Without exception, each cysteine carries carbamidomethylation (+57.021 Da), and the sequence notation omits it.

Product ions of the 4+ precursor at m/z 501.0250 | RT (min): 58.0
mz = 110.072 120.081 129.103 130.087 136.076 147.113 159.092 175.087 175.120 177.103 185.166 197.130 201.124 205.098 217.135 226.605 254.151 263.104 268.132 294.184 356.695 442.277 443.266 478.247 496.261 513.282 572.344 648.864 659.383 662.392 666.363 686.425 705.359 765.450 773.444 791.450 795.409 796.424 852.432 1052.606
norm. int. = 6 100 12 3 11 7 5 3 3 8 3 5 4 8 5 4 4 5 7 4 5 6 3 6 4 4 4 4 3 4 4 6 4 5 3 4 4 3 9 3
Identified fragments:
147.113	y1 +K
765.450	y6
1052.606	y9 +TSV
648.864	y11^2 +PF
443.266	b4
705.359	b6 +FD
129.103	y1-H2O
130.087	y1-NH3
263.104	internal FD
120.081	Imm-F
ID: KSVQFDPFTSVFETLKK
Certainty: fairly high, 90%
Also possible: none found
Calculated mass: 2000.0619 Da; Intensity explained: 49%; Bond coverage: 5 of 16; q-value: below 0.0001; Measured neutral mass: 2000.071 Da; Order not shown by the fragments: K1-Q4, F5-D6, P7-F8, T9-V11, F12-K16

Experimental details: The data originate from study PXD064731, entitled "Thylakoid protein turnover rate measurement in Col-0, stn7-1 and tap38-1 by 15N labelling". Sample source (organism): Arabidopsis thaliana. Experimental condition: strain: Col-0; genotype: wild type; treatment: 15N metabolic labelling. Cleaved with trypsin. The instrument in this experiment was Orbitrap Exploris 240; ions were fragmented by HCD.